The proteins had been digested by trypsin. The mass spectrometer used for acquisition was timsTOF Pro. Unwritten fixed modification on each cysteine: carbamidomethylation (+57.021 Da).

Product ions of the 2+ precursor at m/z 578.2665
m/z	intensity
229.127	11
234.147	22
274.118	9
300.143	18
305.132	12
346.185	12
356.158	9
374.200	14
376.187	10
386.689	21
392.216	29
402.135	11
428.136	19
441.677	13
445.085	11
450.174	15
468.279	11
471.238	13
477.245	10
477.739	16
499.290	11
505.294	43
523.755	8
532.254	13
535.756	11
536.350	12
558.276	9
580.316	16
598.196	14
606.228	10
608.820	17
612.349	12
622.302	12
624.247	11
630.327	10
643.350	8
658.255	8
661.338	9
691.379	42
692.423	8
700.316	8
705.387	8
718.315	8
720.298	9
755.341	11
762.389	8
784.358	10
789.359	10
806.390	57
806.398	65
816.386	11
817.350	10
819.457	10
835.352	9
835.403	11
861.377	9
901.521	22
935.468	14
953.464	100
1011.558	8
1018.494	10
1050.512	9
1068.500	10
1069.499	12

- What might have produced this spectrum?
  {"SDFDWIASSK": "99%"}

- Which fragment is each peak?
  234.147 is y(2)+, 374.200 is y(4)-H2O+, 392.216 is y(4)+, 477.245 is y(8)++, 505.294 is y(5)+, 691.379 is y(6)+, 806.398 is y(7)+, 817.350 is b(7)-H2O+, 835.352 is b(7)+, 935.468 is y(8)-H2O+, 953.464 is y(8)+, 1068.500 is y(9)+, 1069.499 is y(9)+ M+1

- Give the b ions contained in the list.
  b7.

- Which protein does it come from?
  Beta-lactamase family protein (CCNA_03183, A0A0H3CE61), residues 396 to 405.

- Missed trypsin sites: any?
  None were missed.